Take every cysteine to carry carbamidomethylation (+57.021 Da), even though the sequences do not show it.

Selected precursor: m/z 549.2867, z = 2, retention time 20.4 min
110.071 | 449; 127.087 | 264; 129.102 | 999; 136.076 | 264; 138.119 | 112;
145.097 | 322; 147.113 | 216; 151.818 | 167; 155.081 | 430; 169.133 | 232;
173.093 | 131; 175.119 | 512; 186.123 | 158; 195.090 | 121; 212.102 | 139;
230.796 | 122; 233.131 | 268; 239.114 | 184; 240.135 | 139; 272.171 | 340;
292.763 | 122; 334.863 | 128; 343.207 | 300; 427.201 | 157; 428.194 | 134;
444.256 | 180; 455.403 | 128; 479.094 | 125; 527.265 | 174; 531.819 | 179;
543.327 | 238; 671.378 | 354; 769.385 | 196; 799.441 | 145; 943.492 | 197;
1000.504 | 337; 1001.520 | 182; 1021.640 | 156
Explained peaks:
ion	m/z
a2	127.087
b2	155.081
y1	175.119
y5^2+	272.171
y3	343.207
b5	427.201
y4	444.256
y5	543.327
y6	671.378
y7	799.441
y9	943.492
y10	1000.504
Sequences that fit:
1. PGSGQQVTPAR [firm]
Modifications: none
Molecular formula: C45H76N16O16
Theoretical neutral mass: 1096.5625 Da
Error: -3.3 ppm
Matched intensity: 38%
Organism: Homo sapiens
Observed mass: 1096.559 Da

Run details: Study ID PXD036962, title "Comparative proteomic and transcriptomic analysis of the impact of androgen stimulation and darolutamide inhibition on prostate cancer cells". Derived from Homo sapiens. Conditions of this sample: strain: VCaP; material: prostate cancer cell line. The sample was digested using trypsin. The spectra come from Q Exactive Plus, and fragmentation was by HCD.